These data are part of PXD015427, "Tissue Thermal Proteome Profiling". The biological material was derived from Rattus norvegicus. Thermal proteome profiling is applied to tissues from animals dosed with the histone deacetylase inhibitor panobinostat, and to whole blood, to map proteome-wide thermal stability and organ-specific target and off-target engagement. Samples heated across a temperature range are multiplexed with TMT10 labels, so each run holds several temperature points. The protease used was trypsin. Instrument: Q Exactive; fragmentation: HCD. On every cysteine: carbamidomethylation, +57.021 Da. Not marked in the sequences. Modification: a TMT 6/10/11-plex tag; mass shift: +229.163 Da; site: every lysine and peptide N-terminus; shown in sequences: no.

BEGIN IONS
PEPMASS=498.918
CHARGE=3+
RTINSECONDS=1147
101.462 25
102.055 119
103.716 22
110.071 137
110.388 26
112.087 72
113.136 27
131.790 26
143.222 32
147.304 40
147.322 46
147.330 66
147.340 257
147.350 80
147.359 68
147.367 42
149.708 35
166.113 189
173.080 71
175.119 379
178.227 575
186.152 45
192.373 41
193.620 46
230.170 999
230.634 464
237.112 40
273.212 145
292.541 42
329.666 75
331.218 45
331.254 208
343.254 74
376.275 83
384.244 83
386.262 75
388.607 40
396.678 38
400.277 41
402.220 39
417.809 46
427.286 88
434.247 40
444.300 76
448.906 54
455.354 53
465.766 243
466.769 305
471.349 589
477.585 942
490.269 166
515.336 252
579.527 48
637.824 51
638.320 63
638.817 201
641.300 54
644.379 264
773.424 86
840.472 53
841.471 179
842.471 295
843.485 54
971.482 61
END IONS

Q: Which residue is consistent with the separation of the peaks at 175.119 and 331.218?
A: Subtraction gives 156.099, which matches the residue mass of arginine (R) (156.101).

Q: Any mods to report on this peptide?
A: Affirmative: oxidation on M6.

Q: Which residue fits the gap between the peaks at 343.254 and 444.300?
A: Peak-to-peak difference 101.046; matches threonine (T), residue mass 101.048.

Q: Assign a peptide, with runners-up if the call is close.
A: LTAEEM(+15.99)DERR
ID confidence: 0.99
Alternative assignments: none

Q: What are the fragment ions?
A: {"230.17": "whole tag", "477.59": "parent-CH4SO³⁺", "230.63": "y3²⁺", "175.12": "y1", "644.38": "b4", "515.34": "b3", "166.11": "y2²⁺", "102.06": "imm E", "773.42": "b5", "444.30": "b2", "343.25": "b1", "112.09": "imm R-NH3", "971.48": "b7-CH4SO", "331.22": "y2"}